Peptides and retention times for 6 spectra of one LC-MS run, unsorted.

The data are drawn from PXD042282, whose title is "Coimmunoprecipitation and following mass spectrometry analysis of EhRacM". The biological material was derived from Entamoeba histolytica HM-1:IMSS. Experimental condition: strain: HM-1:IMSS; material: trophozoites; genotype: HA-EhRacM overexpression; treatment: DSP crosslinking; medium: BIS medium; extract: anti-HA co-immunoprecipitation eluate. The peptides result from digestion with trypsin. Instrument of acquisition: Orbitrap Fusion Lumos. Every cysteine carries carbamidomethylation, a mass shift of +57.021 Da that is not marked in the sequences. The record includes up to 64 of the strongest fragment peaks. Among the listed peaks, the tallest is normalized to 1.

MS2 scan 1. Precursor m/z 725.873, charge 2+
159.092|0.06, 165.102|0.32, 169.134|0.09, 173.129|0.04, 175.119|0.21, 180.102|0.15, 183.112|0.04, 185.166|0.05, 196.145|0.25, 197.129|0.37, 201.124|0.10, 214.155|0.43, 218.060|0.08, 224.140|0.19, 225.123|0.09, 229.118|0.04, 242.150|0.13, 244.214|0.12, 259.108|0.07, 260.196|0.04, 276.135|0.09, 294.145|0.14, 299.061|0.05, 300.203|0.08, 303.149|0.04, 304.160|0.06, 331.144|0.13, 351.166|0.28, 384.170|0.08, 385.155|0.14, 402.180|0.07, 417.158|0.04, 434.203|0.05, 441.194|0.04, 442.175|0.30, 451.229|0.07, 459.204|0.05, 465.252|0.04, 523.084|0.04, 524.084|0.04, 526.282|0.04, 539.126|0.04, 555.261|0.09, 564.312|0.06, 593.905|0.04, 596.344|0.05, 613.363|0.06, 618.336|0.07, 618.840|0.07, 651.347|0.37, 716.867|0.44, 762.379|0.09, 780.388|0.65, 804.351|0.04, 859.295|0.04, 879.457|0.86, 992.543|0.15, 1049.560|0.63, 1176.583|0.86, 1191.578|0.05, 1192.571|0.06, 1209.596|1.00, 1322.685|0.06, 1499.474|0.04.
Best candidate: QLCGLVESLFER (prob. 99%)
Ions assigned: internal SL-CO 173.129, y1 175.119, internal SL-H2O 183.112, internal SL 201.124, a2 214.155, internal CG 218.060, b2-H2O 224.140, b2-NH3 225.123, internal VE 229.118, b2 242.150, y2 304.160, internal LCG 331.144, b3-H2O 384.170, b3-NH3 385.155, b3 402.180, y3-NH3 434.203, b4-H2O 441.194, b4-NH3 442.175, y3 451.229, b4 459.204, b5-NH3 555.261, y4 564.312, y5 651.347, precursor-H2O 2+ 716.867, y6-H2O 762.379, y6 780.388, y7 879.457, y8 992.543, y9 1049.560, y10-H2O 1191.578, y10-NH3 1192.571, y10 1209.596, y11 1322.685
Recorded at 83.7 min

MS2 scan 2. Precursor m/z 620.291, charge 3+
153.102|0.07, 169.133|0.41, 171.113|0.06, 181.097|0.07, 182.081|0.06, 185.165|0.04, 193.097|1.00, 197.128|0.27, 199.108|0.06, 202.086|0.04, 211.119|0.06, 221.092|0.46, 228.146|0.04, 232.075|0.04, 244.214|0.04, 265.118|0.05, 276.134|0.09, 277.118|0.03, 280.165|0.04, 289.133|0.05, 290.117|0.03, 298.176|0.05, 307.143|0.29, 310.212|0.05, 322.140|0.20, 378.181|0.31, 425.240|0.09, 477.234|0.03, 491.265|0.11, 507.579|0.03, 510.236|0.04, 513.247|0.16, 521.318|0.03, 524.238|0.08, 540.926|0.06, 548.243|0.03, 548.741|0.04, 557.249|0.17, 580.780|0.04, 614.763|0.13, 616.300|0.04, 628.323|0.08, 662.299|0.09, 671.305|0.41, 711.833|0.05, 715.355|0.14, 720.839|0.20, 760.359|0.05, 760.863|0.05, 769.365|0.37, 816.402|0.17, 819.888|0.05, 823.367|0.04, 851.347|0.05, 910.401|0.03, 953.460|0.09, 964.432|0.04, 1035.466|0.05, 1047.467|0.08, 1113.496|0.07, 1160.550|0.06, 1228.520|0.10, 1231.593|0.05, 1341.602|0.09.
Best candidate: GYTPVLDCHTSHIACK (prob. 99%)
Ions assigned: internal PV-CO 169.133, internal TP-CO 171.113, internal TP-H2O 181.097, a2 193.097, internal PV 197.128, internal TP 199.108, b2 221.092, internal AC 232.075, internal YT 265.118, internal TPV-H2O 280.165, y2-H2O 289.133, y2-NH3 290.117, internal TPV 298.176, y2 307.143, internal PVL 310.212, b3 322.140, y3 378.181, internal PVLD 425.240, y8 2+ 477.234, y4 491.265, y13 3+ 513.247, y9-H2O 2+ 548.243, y9-NH3 2+ 548.741, y9 2+ 557.249, y10 2+ 614.763, y5 628.323, y11-H2O 2+ 662.299, y11 2+ 671.305, y12-H2O 2+ 711.833, y6 715.355, y12 2+ 720.839, y13-H2O 2+ 760.359, y13-H2O 2+ isotope 760.863, y13 2+ 769.365, y7 816.402, y14 2+ 819.888, y8 953.460, y9 1113.496, y10 1228.520, y11 1341.602
Recorded at 40.8 min

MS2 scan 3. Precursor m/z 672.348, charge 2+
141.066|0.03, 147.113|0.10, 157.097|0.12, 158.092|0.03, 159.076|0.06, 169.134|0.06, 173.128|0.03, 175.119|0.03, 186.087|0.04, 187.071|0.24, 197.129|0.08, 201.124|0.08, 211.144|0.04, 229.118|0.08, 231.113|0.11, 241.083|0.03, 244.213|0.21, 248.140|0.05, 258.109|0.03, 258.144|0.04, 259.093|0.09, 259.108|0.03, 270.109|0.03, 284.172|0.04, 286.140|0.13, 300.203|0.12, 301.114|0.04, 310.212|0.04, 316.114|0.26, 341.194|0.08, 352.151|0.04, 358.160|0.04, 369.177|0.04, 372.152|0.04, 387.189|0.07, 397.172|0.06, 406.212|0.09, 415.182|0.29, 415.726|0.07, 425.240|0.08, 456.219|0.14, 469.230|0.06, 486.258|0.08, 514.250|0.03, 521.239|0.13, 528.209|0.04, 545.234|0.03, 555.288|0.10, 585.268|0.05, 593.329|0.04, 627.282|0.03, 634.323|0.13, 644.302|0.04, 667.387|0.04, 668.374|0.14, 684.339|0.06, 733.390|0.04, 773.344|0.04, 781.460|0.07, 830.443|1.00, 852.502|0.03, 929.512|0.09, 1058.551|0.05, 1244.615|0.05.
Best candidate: VGEEVPVIDCVK (prob. 99%)
Ions assigned: y1 147.113, b2 157.097, internal GE-CO 159.076, internal VP-CO 169.134, internal GE 187.071, internal VP 197.129, internal EV-CO 201.124, internal EV 229.118, internal EE-H2O 241.083, a3 258.144, internal EE 259.093, b3 286.140, internal PVI 310.212, internal GEE 316.114, internal EEV 358.160, a4 387.189, b4-H2O 397.172, y3 406.212, b4 415.182, y7 2+ 415.726, internal EVPV 425.240, a5 486.258, b5 514.250, y4 521.239, internal PVIDC 585.268, y5 634.323, internal PVIDCV 684.339, y6 733.390, y7 830.443, y8 929.512, y9 1058.551, y11 1244.615
Recorded at 57.2 min

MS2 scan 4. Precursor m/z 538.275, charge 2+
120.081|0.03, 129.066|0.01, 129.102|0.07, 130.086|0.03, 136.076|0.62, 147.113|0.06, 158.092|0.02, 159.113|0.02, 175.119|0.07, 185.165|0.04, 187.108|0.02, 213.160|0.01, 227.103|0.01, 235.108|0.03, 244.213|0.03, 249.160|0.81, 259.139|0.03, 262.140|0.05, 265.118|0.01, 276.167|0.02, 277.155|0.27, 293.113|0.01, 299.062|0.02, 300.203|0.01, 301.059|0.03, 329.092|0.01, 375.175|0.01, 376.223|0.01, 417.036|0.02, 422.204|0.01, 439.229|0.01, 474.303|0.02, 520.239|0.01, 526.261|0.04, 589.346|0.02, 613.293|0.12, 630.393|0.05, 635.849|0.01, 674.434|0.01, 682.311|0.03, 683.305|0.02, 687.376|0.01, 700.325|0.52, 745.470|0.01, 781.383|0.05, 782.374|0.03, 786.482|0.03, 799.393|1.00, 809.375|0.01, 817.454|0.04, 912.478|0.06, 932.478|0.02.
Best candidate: YIVSSSYTR (prob. 99%)
Ions assigned: Imm-Y 136.076, y1-NH3 158.092, internal VS-CO 159.113, y1 175.119, internal IV-CO 185.165, internal VS 187.108, internal IV 213.160, a2 249.160, internal YT 265.118, y2 276.167, b2 277.155, b3 376.223, y3-NH3 422.204, y3 439.229, y4 526.261, y5 613.293, y6-H2O 682.311, y6-NH3 683.305, y6 700.325, y7-H2O 781.383, b7-H2O 782.374, y7 799.393, y8 912.478
Recorded at 40.4 min

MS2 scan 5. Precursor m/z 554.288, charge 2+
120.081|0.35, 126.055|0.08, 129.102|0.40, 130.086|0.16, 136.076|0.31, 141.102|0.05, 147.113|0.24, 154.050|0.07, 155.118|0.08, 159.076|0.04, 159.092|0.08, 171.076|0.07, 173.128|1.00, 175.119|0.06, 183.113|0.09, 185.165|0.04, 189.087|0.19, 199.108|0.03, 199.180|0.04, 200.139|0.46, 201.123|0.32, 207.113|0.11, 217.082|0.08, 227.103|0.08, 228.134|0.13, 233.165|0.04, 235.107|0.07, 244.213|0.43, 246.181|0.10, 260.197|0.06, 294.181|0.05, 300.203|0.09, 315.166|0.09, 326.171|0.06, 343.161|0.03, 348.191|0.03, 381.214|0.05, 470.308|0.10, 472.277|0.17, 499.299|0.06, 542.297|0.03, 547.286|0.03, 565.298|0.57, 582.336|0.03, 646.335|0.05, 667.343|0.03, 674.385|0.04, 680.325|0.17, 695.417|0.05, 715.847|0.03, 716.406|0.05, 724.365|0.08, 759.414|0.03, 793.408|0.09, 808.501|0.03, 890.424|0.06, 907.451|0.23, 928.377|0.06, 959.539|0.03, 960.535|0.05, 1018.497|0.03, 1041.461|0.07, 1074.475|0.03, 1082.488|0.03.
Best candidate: SLNIDPSSFK (prob. 99%)
Ions assigned: Imm-F 120.081, y1-H2O 129.102, y1-NH3 130.086, y1 147.113, a2 173.128, b2-H2O 183.113, internal LN-CO 200.139, b2 201.123, internal SF-CO 207.113, internal LN 228.134, internal SF 235.107, y2 294.181, b3 315.166, internal IDP 326.171, internal NID 343.161, y3 381.214, y5-H2O 547.286, y5 565.298, y6 680.325, y7 793.408, y8-NH3 890.424, y8 907.451
Recorded at 58.6 min

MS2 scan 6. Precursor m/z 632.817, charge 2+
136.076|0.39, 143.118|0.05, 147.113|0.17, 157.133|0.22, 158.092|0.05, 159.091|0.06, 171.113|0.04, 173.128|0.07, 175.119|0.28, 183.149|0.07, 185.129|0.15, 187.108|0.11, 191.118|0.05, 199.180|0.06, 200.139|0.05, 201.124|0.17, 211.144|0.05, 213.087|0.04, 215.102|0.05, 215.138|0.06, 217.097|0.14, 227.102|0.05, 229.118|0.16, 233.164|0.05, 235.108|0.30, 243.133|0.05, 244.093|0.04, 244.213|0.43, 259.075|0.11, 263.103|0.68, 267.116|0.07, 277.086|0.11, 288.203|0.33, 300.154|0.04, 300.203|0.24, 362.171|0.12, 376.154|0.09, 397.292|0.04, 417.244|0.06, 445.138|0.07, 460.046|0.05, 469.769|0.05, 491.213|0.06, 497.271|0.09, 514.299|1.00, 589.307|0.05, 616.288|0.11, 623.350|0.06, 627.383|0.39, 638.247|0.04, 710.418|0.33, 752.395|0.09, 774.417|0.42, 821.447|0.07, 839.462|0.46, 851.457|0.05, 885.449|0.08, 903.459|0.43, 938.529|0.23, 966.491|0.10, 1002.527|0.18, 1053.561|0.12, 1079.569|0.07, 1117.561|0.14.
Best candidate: FDVEM[Oxidation]LPELR (prob. 99%)
Ions assigned: y1-NH3 158.092, y1 175.119, internal LP-CO 183.149, internal DV-CO 187.108, internal VE-CO 201.124, internal LP 211.144, internal DV 215.102, internal EL-CO 215.138, internal PE 227.102, internal VE 229.118, a2 235.108, internal EL 243.133, internal EM[Oxidation]-H2O 259.075, b2 263.103, internal EM[Oxidation] 277.086, y2 288.203, b3 362.171, internal VEM[Oxidation] 376.154, y3 417.244, b4 491.213, y4-NH3 497.271, y4 514.299, y5 627.383, b5 638.247, y6-CH4SO 710.418, y6 774.417, y7-CH4SO 839.462, y7-H2O 885.449, y7 903.459, y8-CH4SO 938.529, y8 1002.527, y9-CH4SO 1053.561, y9 1117.561
Recorded at 69.1 min